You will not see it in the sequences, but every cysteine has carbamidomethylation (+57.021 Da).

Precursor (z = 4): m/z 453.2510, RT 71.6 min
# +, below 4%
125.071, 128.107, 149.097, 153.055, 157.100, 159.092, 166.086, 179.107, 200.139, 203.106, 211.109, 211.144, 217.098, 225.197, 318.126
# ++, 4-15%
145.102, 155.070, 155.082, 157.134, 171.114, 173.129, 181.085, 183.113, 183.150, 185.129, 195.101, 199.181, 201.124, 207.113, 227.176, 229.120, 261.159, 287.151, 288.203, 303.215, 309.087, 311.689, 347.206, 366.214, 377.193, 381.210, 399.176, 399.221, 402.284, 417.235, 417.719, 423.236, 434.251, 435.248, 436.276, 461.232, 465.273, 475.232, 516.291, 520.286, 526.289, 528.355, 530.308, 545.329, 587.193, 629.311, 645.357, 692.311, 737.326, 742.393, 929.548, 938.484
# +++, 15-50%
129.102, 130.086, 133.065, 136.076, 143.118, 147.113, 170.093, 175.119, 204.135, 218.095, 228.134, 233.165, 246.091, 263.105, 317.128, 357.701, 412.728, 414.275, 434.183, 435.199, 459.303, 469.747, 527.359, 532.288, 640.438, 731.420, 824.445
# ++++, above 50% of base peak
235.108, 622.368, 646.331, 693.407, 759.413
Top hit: FRLDNLLNMAYGVKR [99%]
Modifications: none | Chemical formula: C81H132N24O21S | Backbone bonds with an ion: 11 of 14 | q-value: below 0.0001 | Observed mass: 1808.975 Da
Fragment matches: immonium Y (136.076); y1 (175.119); int LL-CO (199.181); int NL-CO (200.139); int LD-CO (201.124); int AY-CO (207.113); int NM-CO (218.095); int LL (227.176); int NL (228.134); int LD (229.120); int AY (235.108); int NM (246.091); b2-NH3 (287.151); y2 (303.215); y5(2+) (311.689); int NMA (317.128); y6(2+) (347.206); y3 (402.284); y7(2+) (412.728); y4 (459.303); y8-NH3(2+) (461.232); y8(2+) (469.747); y9(2+) (526.289); b4 (532.288); y5 (622.368); b5-NH3 (629.311); b5 (646.331); y6 (693.407); a6 (731.420); b6-NH3 (742.393); b6 (759.413); y7 (824.445); y8 (938.484)

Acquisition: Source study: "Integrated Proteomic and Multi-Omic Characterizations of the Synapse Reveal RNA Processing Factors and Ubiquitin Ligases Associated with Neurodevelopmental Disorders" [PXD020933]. Species in the dataset: Homo sapiens and Mus musculus. Digestion enzyme: trypsin. The mass spectrometer used was Q Exactive, with HCD as the fragmentation method.